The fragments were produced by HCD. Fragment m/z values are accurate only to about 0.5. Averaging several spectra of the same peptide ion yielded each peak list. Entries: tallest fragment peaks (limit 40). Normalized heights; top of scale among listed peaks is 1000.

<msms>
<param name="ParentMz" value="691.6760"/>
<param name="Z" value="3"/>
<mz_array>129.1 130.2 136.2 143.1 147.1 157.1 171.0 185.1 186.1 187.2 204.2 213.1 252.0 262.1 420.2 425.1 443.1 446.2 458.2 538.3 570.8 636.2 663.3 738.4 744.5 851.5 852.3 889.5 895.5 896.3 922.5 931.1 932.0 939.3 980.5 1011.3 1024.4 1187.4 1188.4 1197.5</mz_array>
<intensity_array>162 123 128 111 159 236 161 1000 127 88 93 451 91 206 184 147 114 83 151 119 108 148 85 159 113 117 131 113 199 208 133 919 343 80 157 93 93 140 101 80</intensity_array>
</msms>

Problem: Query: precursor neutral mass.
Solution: Result 2072.006 Da; calc: (m/z − 1.00728) × 3.

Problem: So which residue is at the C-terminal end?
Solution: Lysine, written K.

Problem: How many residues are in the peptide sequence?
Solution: Peptide length = 19 residues.

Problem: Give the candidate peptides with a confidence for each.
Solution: IVASNTGSGVYKDQDLYDK (99%)

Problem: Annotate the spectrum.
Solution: y1-H2O 129.1, y1 147.1, a2 185.1, b2 213.1, y2 262.1, y3 425.1, y4 538.3, y5-NH3 636.2, y11-H2O^2 663.3, y13^2 744.5, y15^2 852.3, y16^2 895.5, y7 896.3, y17^2 931.1, y18^2 980.5, y8 1024.4, y9 1187.4, y9 iso1 1188.4

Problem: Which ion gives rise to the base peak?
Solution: Peak m/z 185.1 -> a2: the first 2 residues (IV), charge 1+, minus CO.

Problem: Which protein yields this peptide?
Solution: Indole-3-acetaldehyde oxidase (AO1, O23887), residues 273 to 291; it is shared, with other genes numbering 1.